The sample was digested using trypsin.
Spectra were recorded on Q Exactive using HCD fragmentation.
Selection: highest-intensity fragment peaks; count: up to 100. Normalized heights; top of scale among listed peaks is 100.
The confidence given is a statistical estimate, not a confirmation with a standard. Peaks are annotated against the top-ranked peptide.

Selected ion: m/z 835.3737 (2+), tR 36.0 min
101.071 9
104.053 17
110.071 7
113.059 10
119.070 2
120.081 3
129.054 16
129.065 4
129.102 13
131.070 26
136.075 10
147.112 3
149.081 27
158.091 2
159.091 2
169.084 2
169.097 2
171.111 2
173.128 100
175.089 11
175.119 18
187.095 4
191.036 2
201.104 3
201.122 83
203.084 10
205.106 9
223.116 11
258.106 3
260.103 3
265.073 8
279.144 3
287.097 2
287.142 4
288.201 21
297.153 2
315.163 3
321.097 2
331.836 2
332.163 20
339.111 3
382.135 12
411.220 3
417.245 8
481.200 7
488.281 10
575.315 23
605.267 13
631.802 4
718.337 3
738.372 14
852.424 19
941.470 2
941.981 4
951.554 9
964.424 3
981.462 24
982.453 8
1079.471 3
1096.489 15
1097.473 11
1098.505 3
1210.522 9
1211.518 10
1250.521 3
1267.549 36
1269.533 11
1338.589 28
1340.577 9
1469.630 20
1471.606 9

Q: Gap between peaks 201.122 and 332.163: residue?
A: Measured gap 131.041 versus residue mass 131.040: a match to methionine (M).

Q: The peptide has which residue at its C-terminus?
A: R, arginine.

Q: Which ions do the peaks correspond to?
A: 175.12 y1 +R | 288.20 y2 +L | 417.25 y3 +E | 488.28 y4 +A | 575.32 y5 +S | 738.37 y6 +Y | 852.42 y7 +N | 981.46 y8 +E | 1096.49 y9 +D | 1210.52 y10 +N | 1267.55 y11 +G | 1338.59 y12 +A | 1469.63 y13 +M | 201.12 b2 +TV | 332.16 b3 +M | 158.09 y1-NH3 | 1079.47 y9-NH3 | 1250.52 y11-NH3 | 173.13 a2 | 101.07 int. AG-CO | 129.07 int. AG | 175.09 int. MA-CO | 203.08 int. MA | 287.10 int. GND | 104.05 immonium M | 136.08 immonium Y | 1211.52 y10 isotope

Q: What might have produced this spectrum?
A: TVMAGNDENYSAELR 99%